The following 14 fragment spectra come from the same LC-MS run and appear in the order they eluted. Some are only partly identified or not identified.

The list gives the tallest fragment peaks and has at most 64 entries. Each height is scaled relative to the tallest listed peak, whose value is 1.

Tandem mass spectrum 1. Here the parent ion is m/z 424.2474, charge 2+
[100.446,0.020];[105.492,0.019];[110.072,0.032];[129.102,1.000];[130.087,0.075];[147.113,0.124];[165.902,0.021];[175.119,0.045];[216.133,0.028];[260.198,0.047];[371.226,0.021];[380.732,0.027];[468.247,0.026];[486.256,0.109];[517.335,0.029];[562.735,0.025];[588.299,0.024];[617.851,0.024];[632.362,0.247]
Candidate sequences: {"SKDEKLK": "90%"}
Theoretical neutral mass: 846.4811 Da; Precursor neutral mass: 846.480 Da
Identified fragments: 129.102 is y1-H2O, 130.087 is y1-NH3, 147.113 is y1, 216.133 is b2, 260.198 is y2, 380.732 is y6(2+), 486.256 is DEKL internal, 517.335 is y4, 588.299 is b5, 632.362 is y5

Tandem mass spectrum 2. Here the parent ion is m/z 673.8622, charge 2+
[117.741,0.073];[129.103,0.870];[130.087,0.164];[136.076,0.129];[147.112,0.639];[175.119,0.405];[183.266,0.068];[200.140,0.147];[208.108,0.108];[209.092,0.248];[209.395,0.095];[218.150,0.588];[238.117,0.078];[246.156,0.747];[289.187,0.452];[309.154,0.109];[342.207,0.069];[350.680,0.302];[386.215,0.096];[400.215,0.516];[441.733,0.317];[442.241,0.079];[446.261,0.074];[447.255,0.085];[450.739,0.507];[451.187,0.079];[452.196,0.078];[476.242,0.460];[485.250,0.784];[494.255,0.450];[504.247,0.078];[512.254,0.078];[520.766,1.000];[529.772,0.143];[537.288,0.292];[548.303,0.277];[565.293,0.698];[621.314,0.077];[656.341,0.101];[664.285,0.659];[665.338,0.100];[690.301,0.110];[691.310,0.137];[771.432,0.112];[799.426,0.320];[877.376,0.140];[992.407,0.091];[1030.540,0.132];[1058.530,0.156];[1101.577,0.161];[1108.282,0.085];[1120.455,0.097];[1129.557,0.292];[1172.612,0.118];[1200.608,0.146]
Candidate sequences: {"RVSGHYVTSAAAK": "99%"}
Theoretical neutral mass: 1345.7102 Da; Source protein: Cordon-bleu protein-like 1 (COBLL1, Q53SF7); Protein's organism: Homo sapiens; Precursor neutral mass: 1345.710 Da
Identified fragments: 129.103 is y1-H2O, 130.087 is y1-NH3, 136.076 is imm Y, 147.112 is y1, 200.140 is y2-H2O, 218.150 is y2, 289.187 is y3, 350.680 is b6(2+), 400.215 is b7(2+), 441.733 is b8-H2O(2+), 447.255 is y5, 450.739 is b8(2+), 485.250 is b9-H2O(2+), 494.255 is b9(2+), 520.766 is b10-H2O(2+), 529.772 is b10(2+), 537.288 is b5, 548.303 is y6, 565.293 is b11(2+), 665.338 is parent-NH3(2+), 799.426 is b7, 1030.540 is a10, 1058.530 is b10, 1101.577 is a11, 1129.557 is b11, 1172.612 is y12-H2O, 1200.608 is b12

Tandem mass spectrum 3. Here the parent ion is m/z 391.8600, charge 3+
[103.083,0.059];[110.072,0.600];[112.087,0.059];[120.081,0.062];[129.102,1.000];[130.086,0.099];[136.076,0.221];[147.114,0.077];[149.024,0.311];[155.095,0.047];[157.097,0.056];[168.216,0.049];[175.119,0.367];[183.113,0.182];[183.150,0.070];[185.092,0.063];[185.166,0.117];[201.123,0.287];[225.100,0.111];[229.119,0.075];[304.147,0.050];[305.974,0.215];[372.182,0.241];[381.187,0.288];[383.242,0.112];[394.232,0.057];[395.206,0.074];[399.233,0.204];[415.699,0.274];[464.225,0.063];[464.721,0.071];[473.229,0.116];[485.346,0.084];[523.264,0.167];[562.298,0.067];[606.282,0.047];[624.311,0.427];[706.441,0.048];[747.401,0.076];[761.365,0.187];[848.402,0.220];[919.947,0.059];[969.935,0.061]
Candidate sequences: {"IDPSHTQGYR": "99%"}
Theoretical neutral mass: 1172.5574 Da; Source protein: Interleukin-6 receptor subunit beta (IL6ST, P40189); Protein's organism: Homo sapiens; Precursor neutral mass: 1172.558 Da
Identified fragments: 110.072 is imm H, 112.087 is imm R-NH3, 136.076 is imm Y, 157.097 is PS-CO internal, 175.119 is y1, 185.092 is PS internal, 201.123 is a2, 225.100 is SH internal, 229.119 is b2, 304.147 is y5-NH3(2+), 372.182 is y6-H2O(2+), 381.187 is y6(2+), 395.206 is y3, 415.699 is y7-H2O(2+), 464.225 is y8-H2O(2+), 464.721 is y8-NH3(2+), 473.229 is y8(2+), 523.264 is y4, 624.311 is y5, 761.365 is y6, 848.402 is y7

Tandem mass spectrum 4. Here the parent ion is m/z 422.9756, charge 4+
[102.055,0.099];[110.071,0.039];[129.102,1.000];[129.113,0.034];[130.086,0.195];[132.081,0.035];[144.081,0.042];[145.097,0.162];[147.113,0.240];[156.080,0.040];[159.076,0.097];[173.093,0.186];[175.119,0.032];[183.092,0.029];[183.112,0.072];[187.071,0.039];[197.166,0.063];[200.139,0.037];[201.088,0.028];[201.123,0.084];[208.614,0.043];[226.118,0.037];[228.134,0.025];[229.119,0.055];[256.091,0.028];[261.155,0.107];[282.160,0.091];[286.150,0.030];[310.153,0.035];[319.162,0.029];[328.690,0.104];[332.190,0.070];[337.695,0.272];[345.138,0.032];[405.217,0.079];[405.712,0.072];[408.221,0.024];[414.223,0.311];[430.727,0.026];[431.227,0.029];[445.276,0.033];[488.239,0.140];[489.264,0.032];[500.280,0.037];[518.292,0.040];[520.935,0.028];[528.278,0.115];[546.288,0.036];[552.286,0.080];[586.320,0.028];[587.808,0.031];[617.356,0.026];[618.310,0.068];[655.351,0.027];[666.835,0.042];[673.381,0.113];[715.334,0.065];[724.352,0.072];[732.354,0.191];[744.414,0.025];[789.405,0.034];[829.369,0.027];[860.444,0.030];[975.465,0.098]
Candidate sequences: {"EKGMITVTDPDLIEK": "90%"}
Theoretical neutral mass: 1687.8702 Da; Source protein: Ubiquitin-like modifier-activating enzyme 6 (UBA6, A0AVT1); Protein's organism: Homo sapiens; Precursor neutral mass: 1687.873 Da
Identified fragments: 102.055 is a1, 129.102 is y1-H2O, 130.086 is y1-NH3, 147.113 is y1, 430.727 is b8(2+), 488.239 is b9(2+), 617.356 is y5, 860.444 is b8, 975.465 is b9

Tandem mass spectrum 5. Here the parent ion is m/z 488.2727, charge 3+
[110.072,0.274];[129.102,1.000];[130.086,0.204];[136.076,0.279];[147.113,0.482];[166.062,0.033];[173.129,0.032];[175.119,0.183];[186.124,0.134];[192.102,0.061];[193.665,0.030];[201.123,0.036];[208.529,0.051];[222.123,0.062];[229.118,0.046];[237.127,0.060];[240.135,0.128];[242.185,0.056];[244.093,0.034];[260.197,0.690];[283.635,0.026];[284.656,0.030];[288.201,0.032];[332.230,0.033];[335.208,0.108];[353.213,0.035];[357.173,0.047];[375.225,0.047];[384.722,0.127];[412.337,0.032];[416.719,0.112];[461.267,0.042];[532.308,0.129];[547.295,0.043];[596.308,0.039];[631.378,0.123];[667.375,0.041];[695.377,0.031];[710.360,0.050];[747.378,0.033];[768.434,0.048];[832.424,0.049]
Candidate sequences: {"[Gln->pyro-Glu]-QKLQDVHVAEGKK": "99%"}
Theoretical neutral mass: 1461.7940 Da; Source protein: Myosin light chain kinase, smooth muscle (MYLK, Q15746); Protein's organism: Homo sapiens; Precursor neutral mass: 1461.796 Da
Identified fragments: 110.072 is imm H, 129.102 is y1-H2O, 130.086 is y1-NH3, 147.113 is y1, 186.124 is GK internal, 222.123 is b2-H2O, 240.135 is b2, 242.185 is KL internal, 244.093 is QD internal, 332.230 is y3, 335.208 is b3-H2O, 353.213 is b3, 384.722 is y7(2+), 416.719 is b7(2+), 461.267 is y4, 532.308 is y5, 596.308 is b5, 631.378 is y6, 667.375 is y12-H2O(2+), 695.377 is b6, 768.434 is y7, 832.424 is b7

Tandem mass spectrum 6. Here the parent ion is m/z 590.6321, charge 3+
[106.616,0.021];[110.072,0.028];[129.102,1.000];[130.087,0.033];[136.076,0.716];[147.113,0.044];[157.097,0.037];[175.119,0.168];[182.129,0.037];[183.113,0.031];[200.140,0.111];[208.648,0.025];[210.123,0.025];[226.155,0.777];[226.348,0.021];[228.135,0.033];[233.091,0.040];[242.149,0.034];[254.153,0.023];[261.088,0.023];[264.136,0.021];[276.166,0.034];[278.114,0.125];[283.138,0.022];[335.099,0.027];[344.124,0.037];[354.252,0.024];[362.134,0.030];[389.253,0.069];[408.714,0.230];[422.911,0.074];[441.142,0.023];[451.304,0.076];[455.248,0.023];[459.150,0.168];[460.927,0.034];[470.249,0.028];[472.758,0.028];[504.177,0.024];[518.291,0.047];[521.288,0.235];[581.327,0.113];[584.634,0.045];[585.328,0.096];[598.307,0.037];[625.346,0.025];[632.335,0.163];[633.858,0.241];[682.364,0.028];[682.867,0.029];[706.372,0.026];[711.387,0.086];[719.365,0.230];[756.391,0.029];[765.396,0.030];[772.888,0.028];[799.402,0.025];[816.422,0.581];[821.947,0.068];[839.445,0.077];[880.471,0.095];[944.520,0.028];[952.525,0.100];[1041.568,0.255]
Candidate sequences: {"[Gln->pyro-Glu]-QDYNPKPKPSNEITR": "99%"}
Theoretical neutral mass: 1768.8744 Da; Source protein: Cordon-bleu protein-like 1 (COBLL1, Q53SF7); Protein's organism: Homo sapiens; Precursor neutral mass: 1768.874 Da
Identified fragments: 136.076 is imm Y, 175.119 is y1, 226.155 is PK internal, 276.166 is y2, 278.114 is YN internal, 354.252 is KPK internal, 362.134 is a3, 389.253 is y3, 408.714 is y7(2+), 451.304 is PKPK internal, 460.927 is y12(3+), 472.758 is y8(2+), 504.177 is b4, 518.291 is y4, 521.288 is y9(2+), 584.634 is parent-H2O(3+), 585.328 is y10(2+), 625.346 is y11-NH3(2+), 632.335 is y5, 633.858 is y11(2+), 682.364 is y12-NH3(2+), 682.867 is y12-NH3(2+) M+1, 719.365 is y6, 799.402 is y7-NH3, 816.422 is y7, 944.520 is y8, 1041.568 is y9

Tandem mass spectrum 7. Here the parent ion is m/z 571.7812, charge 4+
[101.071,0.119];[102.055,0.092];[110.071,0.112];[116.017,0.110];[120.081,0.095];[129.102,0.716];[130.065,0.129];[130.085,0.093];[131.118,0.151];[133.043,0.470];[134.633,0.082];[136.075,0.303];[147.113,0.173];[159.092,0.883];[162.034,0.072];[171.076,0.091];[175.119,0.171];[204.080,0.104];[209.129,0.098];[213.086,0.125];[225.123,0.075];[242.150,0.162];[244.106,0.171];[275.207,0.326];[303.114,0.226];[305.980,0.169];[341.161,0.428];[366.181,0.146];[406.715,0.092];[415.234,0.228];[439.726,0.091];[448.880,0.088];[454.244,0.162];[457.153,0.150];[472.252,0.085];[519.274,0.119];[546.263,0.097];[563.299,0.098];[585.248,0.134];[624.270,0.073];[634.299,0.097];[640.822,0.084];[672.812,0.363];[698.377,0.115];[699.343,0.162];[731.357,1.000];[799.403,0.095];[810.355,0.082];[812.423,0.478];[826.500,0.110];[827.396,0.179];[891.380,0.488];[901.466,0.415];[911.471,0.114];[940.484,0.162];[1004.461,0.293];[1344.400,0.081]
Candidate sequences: {"IGLREENQPGWLC[Carbamidomethyl]PDEDKK": "99%"}
Theoretical neutral mass: 2283.0954 Da; Source protein: Rho guanine nucleotide exchange factor 10-like protein (ARHGEF10L, Q9HCE6); Protein's organism: Homo sapiens; Precursor neutral mass: 2283.096 Da
Identified fragments: 101.071 is imm Q, 102.055 is imm E, 129.102 is y1-H2O, 130.085 is y1-NH3, 133.043 is imm C(cam), 147.113 is y1, 159.092 is imm W, 213.086 is PD internal, 244.106 is GW internal, 275.207 is y2, 341.161 is PGW internal, 366.181 is y6(2+), 406.715 is b7(2+), 448.880 is y11(3+), 454.244 is PGWL internal, 457.153 is PDED internal, 519.274 is y4, 585.248 is PDEDK internal, 634.299 is y5, 640.822 is b11(2+), 672.812 is y11(2+), 698.377 is b6, 731.357 is y6, 812.423 is b7, 891.380 is y7, 940.484 is b8, 1004.461 is y8

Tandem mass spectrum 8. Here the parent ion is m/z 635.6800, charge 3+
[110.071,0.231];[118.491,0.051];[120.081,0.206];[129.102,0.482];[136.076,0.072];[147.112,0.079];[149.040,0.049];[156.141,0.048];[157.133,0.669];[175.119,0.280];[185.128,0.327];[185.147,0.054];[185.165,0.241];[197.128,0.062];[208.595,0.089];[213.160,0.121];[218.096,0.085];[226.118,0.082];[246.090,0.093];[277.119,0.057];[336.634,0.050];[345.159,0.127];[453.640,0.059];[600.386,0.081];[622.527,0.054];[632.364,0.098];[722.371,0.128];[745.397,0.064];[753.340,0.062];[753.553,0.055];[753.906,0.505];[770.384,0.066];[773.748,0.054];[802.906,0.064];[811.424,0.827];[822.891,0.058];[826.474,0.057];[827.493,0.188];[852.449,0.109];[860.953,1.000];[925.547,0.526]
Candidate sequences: {"ALVDNEQLRHELAQLR": "90%"}
Theoretical neutral mass: 1904.0228 Da; Source protein: Huntingtin-interacting protein 1-related protein (HIP1R, O75146); Protein's organism: Homo sapiens; Precursor neutral mass: 1904.018 Da
Identified fragments: 110.071 is imm H, 157.133 is a2, 175.119 is y1, 185.128 is b2, 185.165 is LV-CO internal, 213.160 is LV internal, 600.386 is y5, 632.364 is y10(2+), 745.397 is b13(2+), 753.340 is b7-NH3, 753.906 is y12(2+), 802.906 is y13-NH3(2+), 811.424 is y13(2+), 852.449 is y14-NH3(2+), 860.953 is y14(2+)

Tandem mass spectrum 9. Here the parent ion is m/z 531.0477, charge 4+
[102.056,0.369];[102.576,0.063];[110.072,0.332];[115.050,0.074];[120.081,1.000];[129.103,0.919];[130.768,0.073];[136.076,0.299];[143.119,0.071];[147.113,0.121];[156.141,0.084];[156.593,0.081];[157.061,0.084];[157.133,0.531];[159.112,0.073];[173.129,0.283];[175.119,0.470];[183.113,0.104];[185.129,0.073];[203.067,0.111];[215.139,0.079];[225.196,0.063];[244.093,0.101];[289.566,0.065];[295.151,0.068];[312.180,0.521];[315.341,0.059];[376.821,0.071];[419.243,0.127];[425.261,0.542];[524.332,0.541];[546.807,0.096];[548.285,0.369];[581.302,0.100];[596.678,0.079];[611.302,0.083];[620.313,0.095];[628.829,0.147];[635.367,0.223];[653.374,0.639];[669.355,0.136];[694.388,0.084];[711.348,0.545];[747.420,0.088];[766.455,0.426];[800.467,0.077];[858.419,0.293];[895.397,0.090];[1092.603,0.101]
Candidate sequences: {"ALKENKDQLESVLEVLHR": "90%"}
Theoretical neutral mass: 2120.1590 Da; Source protein: Pleckstrin homology domain-containing family A member 7 (PLEKHA7, Q6IQ23); Protein's organism: Homo sapiens; Precursor neutral mass: 2120.162 Da
Identified fragments: 102.056 is imm E, 110.072 is imm H, 156.593 is y2(2+), 157.133 is a2, 175.119 is y1, 185.129 is b2, 244.093 is EN internal, 295.151 is y2-NH3, 312.180 is y2, 425.261 is y3, 524.332 is y4, 620.313 is b11-NH3(2+), 628.829 is b11(2+), 635.367 is y5-H2O, 653.374 is y5, 669.355 is b12-H2O(2+), 766.455 is y6

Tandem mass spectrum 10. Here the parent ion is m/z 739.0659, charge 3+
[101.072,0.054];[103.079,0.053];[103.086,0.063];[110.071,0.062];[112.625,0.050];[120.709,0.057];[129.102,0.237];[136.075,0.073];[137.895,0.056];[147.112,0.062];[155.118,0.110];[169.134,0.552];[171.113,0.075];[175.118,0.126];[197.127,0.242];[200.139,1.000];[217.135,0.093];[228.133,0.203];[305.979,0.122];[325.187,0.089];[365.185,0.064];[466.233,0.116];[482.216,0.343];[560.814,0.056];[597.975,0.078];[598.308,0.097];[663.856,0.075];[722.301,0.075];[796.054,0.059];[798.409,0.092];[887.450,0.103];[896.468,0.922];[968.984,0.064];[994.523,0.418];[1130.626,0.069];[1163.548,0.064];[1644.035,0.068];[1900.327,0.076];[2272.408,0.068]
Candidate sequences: {"NLPVPVYLRPLDEKDTSMK": "90%"}
Theoretical neutral mass: 2214.1718 Da; Source protein: C-Jun-amino-terminal kinase-interacting protein 4 (SPAG9, O60271); Protein's organism: Homo sapiens; Precursor neutral mass: 2214.176 Da
Identified fragments: 129.102 is y1-H2O, 136.075 is imm Y, 147.112 is y1, 169.134 is PV-CO internal, 197.127 is PV internal, 200.139 is a2, 228.133 is b2, 325.187 is b3, 365.185 is y3, 466.233 is y4, 798.409 is y13(2+), 896.468 is y15(2+), 994.523 is y17(2+), 1163.548 is y10

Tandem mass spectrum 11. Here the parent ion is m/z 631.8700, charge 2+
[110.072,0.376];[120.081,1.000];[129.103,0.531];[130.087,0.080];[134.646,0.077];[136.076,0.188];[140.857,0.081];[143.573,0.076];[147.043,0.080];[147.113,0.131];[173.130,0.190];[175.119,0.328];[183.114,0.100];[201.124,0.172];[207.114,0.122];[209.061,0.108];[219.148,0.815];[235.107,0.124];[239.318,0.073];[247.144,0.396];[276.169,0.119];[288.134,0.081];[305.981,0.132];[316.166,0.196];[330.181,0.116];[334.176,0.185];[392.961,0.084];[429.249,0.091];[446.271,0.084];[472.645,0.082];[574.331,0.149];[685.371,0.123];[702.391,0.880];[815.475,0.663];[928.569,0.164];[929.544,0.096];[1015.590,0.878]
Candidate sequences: {"KATKESGLISTK": "65%"}
Precursor neutral mass: 1261.725 Da
Identified fragments: 129.103 is y1-H2O, 130.087 is y1-NH3, 147.113 is y1, 183.114 is b2-NH3, 702.391 is b7, 815.475 is b8, 1015.590 is b10

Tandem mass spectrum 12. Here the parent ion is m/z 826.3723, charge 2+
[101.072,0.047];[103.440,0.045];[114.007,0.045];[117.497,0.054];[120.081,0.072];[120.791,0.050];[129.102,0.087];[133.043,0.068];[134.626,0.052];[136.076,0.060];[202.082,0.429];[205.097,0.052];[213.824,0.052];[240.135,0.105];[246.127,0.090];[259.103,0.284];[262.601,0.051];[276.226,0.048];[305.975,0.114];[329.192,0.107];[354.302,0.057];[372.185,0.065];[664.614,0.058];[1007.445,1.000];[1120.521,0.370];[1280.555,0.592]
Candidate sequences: {"SNGLIC[Carbamidomethyl]GGNGVC[Carbamidomethyl]KC[Carbamidomethyl]R": "85%"}
Theoretical neutral mass: 1650.7389 Da; Source protein: Integrin beta-1 (ITGB1, P05556); Protein's organism: Homo sapiens; Precursor neutral mass: 1650.730 Da
Identified fragments: 133.043 is imm C(cam), 202.082 is b2, 259.103 is b3, 372.185 is b4, 1007.445 is y9, 1280.555 is y11

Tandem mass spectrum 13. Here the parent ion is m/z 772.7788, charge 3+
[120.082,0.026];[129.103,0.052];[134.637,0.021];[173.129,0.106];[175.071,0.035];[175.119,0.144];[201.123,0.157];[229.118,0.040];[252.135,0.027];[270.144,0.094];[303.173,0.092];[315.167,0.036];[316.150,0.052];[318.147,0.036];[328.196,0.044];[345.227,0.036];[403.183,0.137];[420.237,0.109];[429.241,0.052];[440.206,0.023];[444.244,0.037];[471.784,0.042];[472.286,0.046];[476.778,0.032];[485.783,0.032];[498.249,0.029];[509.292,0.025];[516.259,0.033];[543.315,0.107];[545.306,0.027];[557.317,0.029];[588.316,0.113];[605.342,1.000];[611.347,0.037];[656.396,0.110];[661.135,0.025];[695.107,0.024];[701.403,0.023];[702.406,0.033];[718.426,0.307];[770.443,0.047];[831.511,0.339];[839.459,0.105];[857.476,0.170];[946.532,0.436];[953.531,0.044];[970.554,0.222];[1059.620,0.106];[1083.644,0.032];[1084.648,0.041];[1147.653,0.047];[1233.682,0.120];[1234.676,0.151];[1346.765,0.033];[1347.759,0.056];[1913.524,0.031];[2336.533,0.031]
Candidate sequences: {"VTDKVLNSIISSLDLLPYGLR": "99%"}
Theoretical neutral mass: 2315.3100 Da; Source protein: Ras GTPase-activating-like protein IQGAP2 (IQGAP2, Q13576); Protein's organism: Homo sapiens; Precursor neutral mass: 2315.315 Da
Identified fragments: 173.129 is a2, 175.071 is SS internal, 175.119 is y1, 201.123 is b2, 229.118 is LD internal, 303.173 is y5(2+), 315.167 is LNS internal, 316.150 is b3, 318.147 is PYG internal, 328.196 is y3-NH3, 345.227 is y3, 403.183 is SSLD internal, 420.237 is b8-H2O(2+), 429.241 is b8(2+), 444.244 is b4, 476.778 is b9-H2O(2+), 485.783 is b9(2+), 543.315 is b5, 588.316 is y5-NH3, 605.342 is y5, 656.396 is b6, 701.403 is y6-NH3, 718.426 is y6, 770.443 is b7, 831.511 is y7, 839.459 is b8-H2O, 857.476 is b8, 946.532 is y8, 953.531 is b9-NH3, 970.554 is b9, 1059.620 is y9, 1083.644 is b10, 1084.648 is b10 M+1, 1233.682 is y11, 1234.676 is y11 M+1, 1346.765 is y12

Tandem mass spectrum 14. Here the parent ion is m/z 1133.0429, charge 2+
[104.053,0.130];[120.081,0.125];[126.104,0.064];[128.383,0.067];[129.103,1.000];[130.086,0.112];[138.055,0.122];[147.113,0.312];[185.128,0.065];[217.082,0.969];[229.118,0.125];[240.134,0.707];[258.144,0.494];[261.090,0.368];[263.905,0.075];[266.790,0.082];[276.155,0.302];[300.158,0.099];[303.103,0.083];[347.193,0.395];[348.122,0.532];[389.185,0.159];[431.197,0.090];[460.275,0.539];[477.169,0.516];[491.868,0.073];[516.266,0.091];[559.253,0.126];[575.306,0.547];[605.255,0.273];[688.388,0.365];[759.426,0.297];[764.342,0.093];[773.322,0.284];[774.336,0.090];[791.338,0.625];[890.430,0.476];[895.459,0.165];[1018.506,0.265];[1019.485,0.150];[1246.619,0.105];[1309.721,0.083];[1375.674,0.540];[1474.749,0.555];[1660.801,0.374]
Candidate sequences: {"SEMEKWVEDIQMAIDLAEK": "99%"}
Theoretical neutral mass: 2264.0705 Da; Source protein: FERM, ARHGEF and pleckstrin domain-containing protein 1 (FARP1, Q9Y4F1); Protein's organism: Homo sapiens; Precursor neutral mass: 2264.071 Da
Identified fragments: 104.053 is imm M, 129.103 is y1-H2O, 130.086 is y1-NH3, 147.113 is y1, 185.128 is AI internal, 217.082 is b2, 229.118 is VE internal, 258.144 is y2-H2O, 261.090 is EM internal, 276.155 is y2, 300.158 is AID internal, 347.193 is y3, 348.122 is b3, 389.185 is MEK internal, 431.197 is MAID internal, 460.275 is y4, 477.169 is b4, 575.306 is y5, 605.255 is b5, 688.388 is y6, 759.426 is y7, 773.322 is b6-H2O, 791.338 is b6, 1018.506 is y9, 1246.619 is y11, 1375.674 is y12, 1474.749 is y13, 1660.801 is y14

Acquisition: Sample: Homo sapiens. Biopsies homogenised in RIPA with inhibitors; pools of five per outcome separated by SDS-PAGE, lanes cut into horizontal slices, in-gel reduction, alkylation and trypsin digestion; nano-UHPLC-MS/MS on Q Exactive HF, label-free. Sample conditions: run type: fraction series; material: kidney cortex biopsy, pooled; fraction: gel slice 06. Digest: trypsin. Measured on Q Exactive HF.